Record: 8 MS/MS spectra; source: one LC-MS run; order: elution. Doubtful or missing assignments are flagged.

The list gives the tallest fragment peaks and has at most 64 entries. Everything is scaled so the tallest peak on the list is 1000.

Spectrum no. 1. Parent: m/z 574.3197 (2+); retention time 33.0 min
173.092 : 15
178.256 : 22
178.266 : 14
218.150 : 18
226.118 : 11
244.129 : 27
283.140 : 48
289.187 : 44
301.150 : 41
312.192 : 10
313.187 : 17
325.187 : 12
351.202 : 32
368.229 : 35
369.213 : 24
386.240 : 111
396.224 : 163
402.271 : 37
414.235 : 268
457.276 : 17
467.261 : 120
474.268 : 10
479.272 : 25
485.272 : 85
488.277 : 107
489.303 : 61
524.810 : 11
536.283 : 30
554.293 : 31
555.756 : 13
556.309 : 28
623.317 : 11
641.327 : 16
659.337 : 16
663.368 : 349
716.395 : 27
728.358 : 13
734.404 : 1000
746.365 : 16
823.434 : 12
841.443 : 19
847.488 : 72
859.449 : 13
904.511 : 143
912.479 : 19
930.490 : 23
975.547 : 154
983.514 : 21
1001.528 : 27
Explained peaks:
- 173.092: b2
- 218.150: y2
- 226.118: b3-H2O
- 244.129: b3
- 283.140: b4-H2O
- 289.187: y3
- 301.150: b4
- 313.187: internal AAGI
- 386.240: a5
- 396.224: b5-H2O
- 402.271: y4
- 414.235: b5
- 457.276: a6
- 467.261: b6-H2O
- 479.272: y11-H2O^2
- 485.272: b6
- 488.277: y11^2
- 489.303: y5
- 554.293: b7-H2O
- 641.327: b8-H2O
- 659.337: b8
- 663.368: y7
- 716.395: y8-H2O
- 728.358: b9-H2O
- 734.404: y8
- 746.365: b9
- 841.443: b10-H2O
- 847.488: y9
- 859.449: b10
- 904.511: y10
- 912.479: b11-H2O
- 930.490: b11
- 975.547: y11
- 983.514: b12-H2O
- 1001.528: b12
Putative peptide: TAAGIASSSIAAK
Match confidence: firm
Could also be: none found
Formula: C48H86N14O18 | Calculated mass: 1146.6245 Da | Protein's organism: Homo sapiens | Measured neutral mass: 1146.625 Da

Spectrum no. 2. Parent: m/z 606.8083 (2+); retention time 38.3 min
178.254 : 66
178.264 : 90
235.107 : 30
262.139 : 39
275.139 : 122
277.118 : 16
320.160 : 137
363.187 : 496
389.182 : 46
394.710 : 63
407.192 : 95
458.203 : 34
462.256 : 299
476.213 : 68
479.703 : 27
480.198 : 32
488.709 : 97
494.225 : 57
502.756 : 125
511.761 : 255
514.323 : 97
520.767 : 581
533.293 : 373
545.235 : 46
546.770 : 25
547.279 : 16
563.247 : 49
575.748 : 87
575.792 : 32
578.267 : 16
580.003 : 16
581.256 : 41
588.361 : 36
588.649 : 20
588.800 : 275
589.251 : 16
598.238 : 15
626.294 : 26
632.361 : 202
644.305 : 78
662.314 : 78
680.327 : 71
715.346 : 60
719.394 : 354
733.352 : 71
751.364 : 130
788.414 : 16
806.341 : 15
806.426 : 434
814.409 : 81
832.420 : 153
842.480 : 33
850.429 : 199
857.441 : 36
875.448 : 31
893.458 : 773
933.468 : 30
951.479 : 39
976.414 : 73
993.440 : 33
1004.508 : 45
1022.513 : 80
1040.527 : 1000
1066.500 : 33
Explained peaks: nothing assigned
Putative peptide: no reliable match
Measured neutral mass: 1211.602 Da

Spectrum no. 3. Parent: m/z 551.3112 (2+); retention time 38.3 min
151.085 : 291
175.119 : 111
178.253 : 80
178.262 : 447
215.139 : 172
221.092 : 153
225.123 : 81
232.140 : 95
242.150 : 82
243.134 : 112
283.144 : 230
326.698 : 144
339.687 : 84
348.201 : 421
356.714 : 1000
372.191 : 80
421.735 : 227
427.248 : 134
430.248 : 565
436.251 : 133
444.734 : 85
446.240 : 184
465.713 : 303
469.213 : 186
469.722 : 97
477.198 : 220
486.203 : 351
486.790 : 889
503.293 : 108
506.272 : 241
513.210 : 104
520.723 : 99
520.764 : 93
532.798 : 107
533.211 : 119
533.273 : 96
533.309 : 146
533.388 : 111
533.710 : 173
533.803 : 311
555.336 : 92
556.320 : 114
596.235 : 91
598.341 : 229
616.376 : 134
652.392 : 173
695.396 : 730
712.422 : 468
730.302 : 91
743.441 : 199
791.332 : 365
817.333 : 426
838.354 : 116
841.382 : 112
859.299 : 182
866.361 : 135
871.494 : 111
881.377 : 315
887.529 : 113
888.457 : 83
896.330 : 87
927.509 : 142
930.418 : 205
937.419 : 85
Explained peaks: nothing assigned
Putative peptide: none found
Measured neutral mass: 1100.608 Da

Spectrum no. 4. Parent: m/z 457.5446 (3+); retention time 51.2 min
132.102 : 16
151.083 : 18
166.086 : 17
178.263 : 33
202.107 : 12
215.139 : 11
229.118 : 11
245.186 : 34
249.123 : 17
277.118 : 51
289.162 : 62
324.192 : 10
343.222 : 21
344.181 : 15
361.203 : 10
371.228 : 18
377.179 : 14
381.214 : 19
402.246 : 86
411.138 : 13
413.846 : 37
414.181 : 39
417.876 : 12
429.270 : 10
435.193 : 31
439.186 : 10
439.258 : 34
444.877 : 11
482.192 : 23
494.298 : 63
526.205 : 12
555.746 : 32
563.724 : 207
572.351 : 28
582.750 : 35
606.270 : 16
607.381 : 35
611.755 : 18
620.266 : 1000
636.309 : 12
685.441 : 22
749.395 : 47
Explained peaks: nothing assigned
Putative peptide: not identified
Measured neutral mass: 1369.612 Da

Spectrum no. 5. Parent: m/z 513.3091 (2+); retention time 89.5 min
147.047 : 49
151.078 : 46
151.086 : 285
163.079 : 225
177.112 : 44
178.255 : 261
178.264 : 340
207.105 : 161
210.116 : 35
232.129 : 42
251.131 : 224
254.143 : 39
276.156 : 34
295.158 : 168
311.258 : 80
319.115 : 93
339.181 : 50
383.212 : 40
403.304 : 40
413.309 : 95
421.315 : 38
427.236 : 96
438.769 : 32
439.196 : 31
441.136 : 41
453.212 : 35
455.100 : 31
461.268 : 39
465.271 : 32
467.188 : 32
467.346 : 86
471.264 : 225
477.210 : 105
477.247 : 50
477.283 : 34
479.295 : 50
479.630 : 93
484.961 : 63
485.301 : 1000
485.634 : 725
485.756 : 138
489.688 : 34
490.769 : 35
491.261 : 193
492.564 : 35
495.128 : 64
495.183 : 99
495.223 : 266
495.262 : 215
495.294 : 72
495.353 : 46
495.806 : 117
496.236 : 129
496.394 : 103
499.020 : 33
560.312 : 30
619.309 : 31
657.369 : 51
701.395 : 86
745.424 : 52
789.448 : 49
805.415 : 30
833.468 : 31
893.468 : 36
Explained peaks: nothing assigned
Putative peptide: no confident match
Measured neutral mass: 1024.604 Da

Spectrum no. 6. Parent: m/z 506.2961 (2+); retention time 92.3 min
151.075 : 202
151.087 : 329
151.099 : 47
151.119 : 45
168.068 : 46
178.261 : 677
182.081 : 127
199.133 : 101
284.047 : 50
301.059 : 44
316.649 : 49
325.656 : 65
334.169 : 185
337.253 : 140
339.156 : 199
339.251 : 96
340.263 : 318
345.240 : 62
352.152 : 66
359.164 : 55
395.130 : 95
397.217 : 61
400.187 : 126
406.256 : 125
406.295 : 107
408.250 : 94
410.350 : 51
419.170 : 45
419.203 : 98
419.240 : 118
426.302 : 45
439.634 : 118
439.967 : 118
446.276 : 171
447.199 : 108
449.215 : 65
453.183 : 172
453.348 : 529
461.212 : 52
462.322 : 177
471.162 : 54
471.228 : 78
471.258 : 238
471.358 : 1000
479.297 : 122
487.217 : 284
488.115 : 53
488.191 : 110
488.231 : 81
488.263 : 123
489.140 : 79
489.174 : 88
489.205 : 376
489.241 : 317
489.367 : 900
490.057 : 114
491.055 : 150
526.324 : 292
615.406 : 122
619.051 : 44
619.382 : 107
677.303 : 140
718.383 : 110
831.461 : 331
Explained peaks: nothing assigned
Putative peptide: not identified
Measured neutral mass: 1010.578 Da

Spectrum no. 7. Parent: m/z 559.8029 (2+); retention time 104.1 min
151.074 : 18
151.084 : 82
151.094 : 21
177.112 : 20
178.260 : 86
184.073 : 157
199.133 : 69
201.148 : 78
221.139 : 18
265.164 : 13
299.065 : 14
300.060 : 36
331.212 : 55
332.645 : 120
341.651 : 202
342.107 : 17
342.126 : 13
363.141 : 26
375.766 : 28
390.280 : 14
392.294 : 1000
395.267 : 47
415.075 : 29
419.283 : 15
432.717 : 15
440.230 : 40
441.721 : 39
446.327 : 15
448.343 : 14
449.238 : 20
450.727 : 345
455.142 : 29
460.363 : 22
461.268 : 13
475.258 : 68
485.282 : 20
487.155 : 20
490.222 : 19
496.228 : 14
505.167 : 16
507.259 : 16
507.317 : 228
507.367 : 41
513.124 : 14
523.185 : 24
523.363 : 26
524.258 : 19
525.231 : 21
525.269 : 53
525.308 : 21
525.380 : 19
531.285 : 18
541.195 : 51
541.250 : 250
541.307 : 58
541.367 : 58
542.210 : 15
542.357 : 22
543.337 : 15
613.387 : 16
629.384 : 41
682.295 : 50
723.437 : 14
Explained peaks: nothing assigned
Putative peptide: unidentified
Measured neutral mass: 1117.591 Da

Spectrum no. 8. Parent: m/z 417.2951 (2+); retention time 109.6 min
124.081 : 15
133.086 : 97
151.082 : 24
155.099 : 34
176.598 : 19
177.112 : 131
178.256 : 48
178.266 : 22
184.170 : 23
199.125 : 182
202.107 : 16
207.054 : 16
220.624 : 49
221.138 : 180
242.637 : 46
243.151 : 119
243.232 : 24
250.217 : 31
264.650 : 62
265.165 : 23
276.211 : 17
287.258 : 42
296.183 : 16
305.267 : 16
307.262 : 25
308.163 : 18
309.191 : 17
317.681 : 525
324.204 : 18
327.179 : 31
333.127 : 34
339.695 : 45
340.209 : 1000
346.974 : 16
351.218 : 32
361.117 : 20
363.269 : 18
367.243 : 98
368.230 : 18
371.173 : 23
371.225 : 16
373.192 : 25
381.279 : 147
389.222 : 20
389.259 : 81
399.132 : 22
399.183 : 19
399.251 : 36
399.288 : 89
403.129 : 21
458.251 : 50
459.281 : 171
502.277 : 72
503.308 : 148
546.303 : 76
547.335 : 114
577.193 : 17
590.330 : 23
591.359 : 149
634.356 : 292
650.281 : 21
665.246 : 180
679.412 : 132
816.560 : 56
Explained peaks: nothing assigned
Putative peptide: none found
Measured neutral mass: 832.576 Da

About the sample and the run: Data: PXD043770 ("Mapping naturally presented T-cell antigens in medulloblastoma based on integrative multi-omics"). The sample under study is from Homo sapiens. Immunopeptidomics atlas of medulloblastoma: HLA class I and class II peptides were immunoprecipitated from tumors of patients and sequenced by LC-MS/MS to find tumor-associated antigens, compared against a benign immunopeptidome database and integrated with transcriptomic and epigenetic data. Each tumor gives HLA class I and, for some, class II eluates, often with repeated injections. Experimental condition: material: brain tumor tissue; clinical group: medulloblastoma; extract: HLA class I immunoprecipitation (W6/32). Keep in mind that nobody digested this sample with a protease before measuring it. The measurements used Orbitrap Fusion Lumos as the mass spectrometer and CID for fragmentation.